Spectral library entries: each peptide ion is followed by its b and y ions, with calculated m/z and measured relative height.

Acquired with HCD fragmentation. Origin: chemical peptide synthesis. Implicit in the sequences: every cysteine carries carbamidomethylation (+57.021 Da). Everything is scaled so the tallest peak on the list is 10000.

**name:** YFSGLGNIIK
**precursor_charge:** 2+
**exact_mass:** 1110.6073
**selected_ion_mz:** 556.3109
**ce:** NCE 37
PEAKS
147.113 (2350) <y1>,
260.197 (3086) <y2>,
311.139 (3186) <b2>,
329.218 (135) <y6^2>,
373.281 (1587) <y3>,
398.171 (287) <b3>,
455.193 (62) <b4>,
487.324 (1059) <y4>,
544.345 (3833) <y5>,
657.429 (1182) <y6>,
714.451 (2881) <y7>,
739.341 (38) <b7>,
801.483 (10000) <y8>,
948.551 (1631) <y9>

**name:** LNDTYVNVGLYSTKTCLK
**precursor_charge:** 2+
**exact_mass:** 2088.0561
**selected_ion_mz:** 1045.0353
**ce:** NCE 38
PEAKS
147.113 (1251) <y1>,
228.134 (7319) <b2>,
260.197 (2581) <y2>,
343.161 (7612) <b3>,
420.228 (5273) <y3>,
444.209 (5171) <b4>,
521.275 (9194) <y4>,
607.272 (2668) <b5>,
649.370 (6372) <y5>,
750.418 (5005) <y6>,
837.450 (6792) <y7>,
1000.513 (7148) <y8>,
1170.619 (10000) <y10>,
1269.687 (3213) <y11>,
1383.730 (4316) <y12>,
1482.798 (2573) <y13>

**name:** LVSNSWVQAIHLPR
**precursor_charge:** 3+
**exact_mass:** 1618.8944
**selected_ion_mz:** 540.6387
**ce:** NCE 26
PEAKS
175.119 (179) <y1>,
213.160 (1776) <b2>,
272.172 (853) <y2>,
300.192 (267) <b3>,
353.722 (52) <y6^2>,
385.256 (517) <y3>,
417.751 (208) <y7^2>,
467.285 (385) <y8^2>,
522.315 (831) <y4>,
560.325 (573) <y9^2>,
603.841 (1028) <y10^2>,
635.399 (312) <y5>,
660.862 (790) <y11^2>,
687.346 (171) <b6>,
704.378 (10000) <y12^2>,
706.436 (621) <y6>,
753.912 (1049) <y13^2>,
834.494 (1153) <y7>,
933.563 (579) <y8>

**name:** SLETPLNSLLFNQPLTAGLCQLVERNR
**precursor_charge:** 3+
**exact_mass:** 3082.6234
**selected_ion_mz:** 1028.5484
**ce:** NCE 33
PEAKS
175.119 (4036) <y1>,
201.123 (10000) <b2>,
330.166 (2852) <b3>,
431.214 (1615) <b4>,
813.941 (3796) <y14^2>,
877.970 (1511) <y15^2>,
934.992 (4500) <y16^2>,
1008.526 (7217) <y17^2>,
1065.068 (7983) <y18^2>,
1121.610 (3140) <y19^2>,
1165.126 (5103) <y20^2>,
1222.147 (3867) <y21^2>,
1278.689 (2974) <y22^2>,
1327.216 (8955) <y23^2>,
1377.740 (1659) <y24^2>

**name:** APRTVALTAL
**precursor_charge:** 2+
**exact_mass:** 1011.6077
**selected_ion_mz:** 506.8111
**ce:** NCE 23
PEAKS
132.102 (4268) <y1>,
203.139 (7539) <y2>,
304.187 (2520) <y3>,
355.221 (688) <b7^2>,
405.745 (5625) <b8^2>,
417.271 (296) <y4>,
441.264 (4812) <b9^2>,
525.314 (925) <b5>,
596.352 (2333) <b6>,
709.436 (7568) <b7>,
810.483 (10000) <b8>,
881.520 (7041) <b9>